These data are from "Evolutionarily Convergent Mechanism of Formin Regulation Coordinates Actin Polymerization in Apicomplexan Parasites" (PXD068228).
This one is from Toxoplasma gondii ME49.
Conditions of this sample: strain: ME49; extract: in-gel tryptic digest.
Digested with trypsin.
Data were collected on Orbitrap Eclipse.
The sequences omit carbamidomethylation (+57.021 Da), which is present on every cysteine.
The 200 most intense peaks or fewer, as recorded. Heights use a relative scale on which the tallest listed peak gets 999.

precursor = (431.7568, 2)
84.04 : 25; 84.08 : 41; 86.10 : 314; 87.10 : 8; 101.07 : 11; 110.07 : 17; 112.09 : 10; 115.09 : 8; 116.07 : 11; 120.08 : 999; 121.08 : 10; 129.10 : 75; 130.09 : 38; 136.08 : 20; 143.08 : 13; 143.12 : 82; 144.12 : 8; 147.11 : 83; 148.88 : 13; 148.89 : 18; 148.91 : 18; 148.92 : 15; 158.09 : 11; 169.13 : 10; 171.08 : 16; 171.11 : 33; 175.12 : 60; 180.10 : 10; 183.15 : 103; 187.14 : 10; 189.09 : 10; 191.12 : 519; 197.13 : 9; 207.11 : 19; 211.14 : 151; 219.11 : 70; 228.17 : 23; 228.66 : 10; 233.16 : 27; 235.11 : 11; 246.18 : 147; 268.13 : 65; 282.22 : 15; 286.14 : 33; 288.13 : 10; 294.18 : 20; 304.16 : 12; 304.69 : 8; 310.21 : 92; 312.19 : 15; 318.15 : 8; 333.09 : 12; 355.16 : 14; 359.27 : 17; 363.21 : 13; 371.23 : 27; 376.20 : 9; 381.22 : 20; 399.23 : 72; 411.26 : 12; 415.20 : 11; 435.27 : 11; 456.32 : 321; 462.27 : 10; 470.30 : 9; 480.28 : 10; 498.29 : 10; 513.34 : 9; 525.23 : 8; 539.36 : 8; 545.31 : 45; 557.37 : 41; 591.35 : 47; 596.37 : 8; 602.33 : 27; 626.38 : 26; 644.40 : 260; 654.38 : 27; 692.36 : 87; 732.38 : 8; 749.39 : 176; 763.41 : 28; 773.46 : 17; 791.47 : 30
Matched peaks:
m/z 84.08: imm K-NH3
m/z 86.10: imm L/I
m/z 87.10: imm L/I 13C
m/z 120.08: imm F
m/z 121.08: imm F 13C
m/z 129.10: y1-H2O
m/z 130.09: y1-NH3
m/z 147.11: y1
m/z 171.08: int(ST-H2O)
m/z 183.15: int(PI-CO)
m/z 189.09: int(ST)
m/z 191.12: a2
m/z 207.11: int(FS-CO)
m/z 211.14: int(PI)
m/z 219.11: b2
m/z 228.17: y2-H2O
m/z 228.66: y4^2
m/z 235.11: int(FS)
m/z 246.18: y2
m/z 268.13: int(STP-H2O)
m/z 286.14: int(STP)
m/z 288.13: b3-H2O
m/z 294.18: int(TPI-H2O)
m/z 310.21: int(PIV)
m/z 312.19: int(TPI)
m/z 359.27: y3
m/z 399.23: int(STPI)
m/z 411.26: int(TPIV)
m/z 456.32: y4
m/z 539.36: y5-H2O
m/z 557.37: y5
m/z 626.38: y6-H2O
m/z 644.40: y6
m/z 773.46: y7-H2O
m/z 791.47: y7
Leading candidate: AFSTPIVK (confidence 0.99)
Mods: none
Chemical formula: C41H67N9O11
Bonds covered: 7 of 7
Precursor neutral mass: 861.499 Da